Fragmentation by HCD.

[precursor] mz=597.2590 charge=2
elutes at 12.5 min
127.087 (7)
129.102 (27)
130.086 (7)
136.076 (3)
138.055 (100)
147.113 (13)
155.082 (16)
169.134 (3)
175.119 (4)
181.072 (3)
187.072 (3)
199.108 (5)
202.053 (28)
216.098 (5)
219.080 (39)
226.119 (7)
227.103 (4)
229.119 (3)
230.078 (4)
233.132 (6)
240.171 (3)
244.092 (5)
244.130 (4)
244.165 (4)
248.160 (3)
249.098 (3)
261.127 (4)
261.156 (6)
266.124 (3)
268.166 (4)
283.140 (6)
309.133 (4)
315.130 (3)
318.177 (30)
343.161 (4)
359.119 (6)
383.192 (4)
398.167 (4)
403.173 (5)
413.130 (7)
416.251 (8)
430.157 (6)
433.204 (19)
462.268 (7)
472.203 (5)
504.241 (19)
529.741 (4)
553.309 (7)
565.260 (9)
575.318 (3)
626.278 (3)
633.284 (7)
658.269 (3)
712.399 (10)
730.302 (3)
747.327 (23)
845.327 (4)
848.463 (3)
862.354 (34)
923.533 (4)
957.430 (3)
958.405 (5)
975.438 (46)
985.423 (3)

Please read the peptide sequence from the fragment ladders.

At charge 2+, a precursor m/z of 597.2590 gives a neutral mass of 1192.503 Da.

y ladder, read from the C-terminal end, beginning with water plus a proton (19.018):
y1 147.113: +128.095 = K
y2 261.156: +114.043 = N
y3 318.177: +57.021 = G
y4 433.204: +115.027 = D
y5 504.241: +71.037 = A
y6 633.284: +129.043 = E
y7 747.327: +114.043 = N
y8 862.354: +115.027 = D
y9 975.438: +113.084 = L/I
What is left from the last y ion to MH+: 218.07 = possibly A + M(+15.99), or M + S

So far the sequence reads (218.07 Da)LDNEADGNK, with masses in place of the unread parts. L is written for L/I.

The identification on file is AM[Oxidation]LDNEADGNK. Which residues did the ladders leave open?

AM[Oxidation] accounts for the 218.07 gap (calc. 218.073).
Peptide mass: 1192.503 Da (calculated).

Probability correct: 0.99
Peak annotations: 147.113 (y(1)); 261.156 (y(2)); 318.177 (y(3)); 433.204 (y(4)); 504.241 (y(5)); 633.284 (y(6)); 747.327 (y(7)); 862.354 (y(8)); 975.438 (y(9)); 219.080 (b(2)); 129.102 (y(1)-H2O); 130.086 (y(1)-NH3); 244.130 (y(2)-NH3); 730.302 (y(7)-NH3); 845.327 (y(8)-NH3); 957.430 (y(9)-H2O); 958.405 (y(9)-NH3); 155.082 (b(2)-CH4SO); 268.166 (b(3)-CH4SO); 383.192 (b(4)-CH4SO); 626.278 (b(6)-CH4SO); 565.260 (p-CH4SO^2); 187.072 (internal AD); 216.098 (internal NE-CO); 229.119 (internal LD); 230.078 (internal DN); 233.132 (internal M[Oxidation]L-CO); 244.092 (internal NE); 261.127 (internal M[Oxidation]L); 315.130 (internal NEA); 343.161 (internal LDN); 359.119 (internal DNE); 430.157 (internal DNEA); 472.203 (internal LDNE)